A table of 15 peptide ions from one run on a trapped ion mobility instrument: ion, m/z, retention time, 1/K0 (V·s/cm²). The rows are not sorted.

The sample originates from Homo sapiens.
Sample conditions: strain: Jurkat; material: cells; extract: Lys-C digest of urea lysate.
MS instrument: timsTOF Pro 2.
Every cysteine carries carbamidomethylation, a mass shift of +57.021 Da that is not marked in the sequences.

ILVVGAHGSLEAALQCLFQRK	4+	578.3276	44.8	0.832
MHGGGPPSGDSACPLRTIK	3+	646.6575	21.4	0.893
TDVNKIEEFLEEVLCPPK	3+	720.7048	54.3	0.941
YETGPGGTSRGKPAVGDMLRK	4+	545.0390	20.6	0.846
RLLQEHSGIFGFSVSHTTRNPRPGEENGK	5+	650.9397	25.4	0.943
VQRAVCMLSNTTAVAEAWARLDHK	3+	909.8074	37.8	1.125
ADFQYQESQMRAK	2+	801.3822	21.7	1.056
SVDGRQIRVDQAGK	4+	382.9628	17.1	0.738
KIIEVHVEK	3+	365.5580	21.6	0.729
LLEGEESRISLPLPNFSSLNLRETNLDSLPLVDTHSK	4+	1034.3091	45.7	1.152
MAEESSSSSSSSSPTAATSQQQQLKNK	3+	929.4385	17.3	1.008
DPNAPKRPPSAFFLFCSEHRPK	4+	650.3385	26.5	0.959
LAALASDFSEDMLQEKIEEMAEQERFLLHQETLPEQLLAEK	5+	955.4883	50.6	1.097
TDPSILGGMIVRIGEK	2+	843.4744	39.8	1.151
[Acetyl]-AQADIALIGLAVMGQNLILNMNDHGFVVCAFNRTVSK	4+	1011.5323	56.7	1.176